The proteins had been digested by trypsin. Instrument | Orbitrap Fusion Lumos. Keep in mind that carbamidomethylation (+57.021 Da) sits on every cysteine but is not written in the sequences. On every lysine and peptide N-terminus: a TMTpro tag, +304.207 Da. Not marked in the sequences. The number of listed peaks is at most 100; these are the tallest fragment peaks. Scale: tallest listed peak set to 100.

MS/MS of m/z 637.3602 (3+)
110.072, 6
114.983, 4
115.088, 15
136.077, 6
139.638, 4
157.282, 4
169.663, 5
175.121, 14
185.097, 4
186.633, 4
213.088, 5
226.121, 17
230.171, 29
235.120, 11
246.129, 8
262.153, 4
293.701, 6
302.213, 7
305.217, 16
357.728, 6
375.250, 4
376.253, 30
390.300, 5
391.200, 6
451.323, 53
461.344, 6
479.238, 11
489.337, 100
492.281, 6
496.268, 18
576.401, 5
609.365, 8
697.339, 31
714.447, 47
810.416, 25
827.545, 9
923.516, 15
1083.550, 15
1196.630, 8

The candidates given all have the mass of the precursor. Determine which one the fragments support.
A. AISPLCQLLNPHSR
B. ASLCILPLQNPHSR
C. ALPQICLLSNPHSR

The peptide is ALPQICLLSNPHSR (C). Matched b and y fragment ions: 5 for A, 4 for B and 12 for C.

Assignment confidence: 99%
Assigned peaks: 175.121 -> y1, 262.153 -> y2, 496.268 -> y4, 697.339 -> y6, 810.416 -> y7, 923.516 -> y8, 1083.550 -> y9, 1196.630 -> y10, 376.253 -> b1, 489.337 -> b2, 714.447 -> b4, 827.545 -> b5, 479.238 -> y4-NH3, 461.344 -> a2, 226.121 -> internal PQ, 235.120 -> internal PH, 110.072 -> H immonium, 305.217 -> intact tag